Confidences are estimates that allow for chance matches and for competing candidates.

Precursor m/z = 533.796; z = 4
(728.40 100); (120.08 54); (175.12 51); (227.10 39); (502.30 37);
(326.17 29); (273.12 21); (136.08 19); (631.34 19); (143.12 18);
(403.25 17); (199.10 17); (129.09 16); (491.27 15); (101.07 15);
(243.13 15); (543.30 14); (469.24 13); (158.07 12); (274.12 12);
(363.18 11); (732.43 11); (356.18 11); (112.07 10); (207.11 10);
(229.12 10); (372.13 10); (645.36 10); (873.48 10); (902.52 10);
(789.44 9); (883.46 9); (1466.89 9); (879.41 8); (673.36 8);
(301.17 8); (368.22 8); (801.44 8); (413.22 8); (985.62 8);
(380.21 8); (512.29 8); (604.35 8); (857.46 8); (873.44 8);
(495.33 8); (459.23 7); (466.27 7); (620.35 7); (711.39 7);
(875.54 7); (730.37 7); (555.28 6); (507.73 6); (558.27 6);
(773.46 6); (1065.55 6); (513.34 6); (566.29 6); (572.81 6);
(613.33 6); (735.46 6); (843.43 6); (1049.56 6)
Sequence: AGPHKIQGIGANFIPEVLDR - confident
Elemental formula: C96H154N28O27 | Theoretical neutral mass: 2131.1538 Da | Matched intensity: 53% | Cleavages seen: 11 of 19 | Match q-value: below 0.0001 | Species: Corynebacterium glutamicum | Neutral mass: 2131.155 Da | Order not shown by the fragments: A1-H4, G10-N12, F13-I14, V17-D19
Peak identities: 175.12 y1, 502.30 y4, 631.34 y5, 728.40 y6, 363.18 b4, 491.27 b5, 604.35 b6, 732.43 b7, 789.44 b8, 902.52 b9, 572.81 b12 2+, 273.12 y2-NH3, 613.33 y5-H2O, 356.18 y6-NH3 2+, 101.07 a2, 711.39 precursor 3+, 227.10 PE internal, 229.12 EV internal, 326.17 PEV internal, 120.08 imm. F

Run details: Organism of origin: Corynebacterium glutamicum ATCC 13032. The sample: strain: ATCC 13032; genotype: wild type; material: cells; medium: glucose minimal medium; time: late exponential phase; treatment: regular iron; dose: 36 µM iron. The peptides come from proteins digested with trypsin. Run on TripleTOF 6600.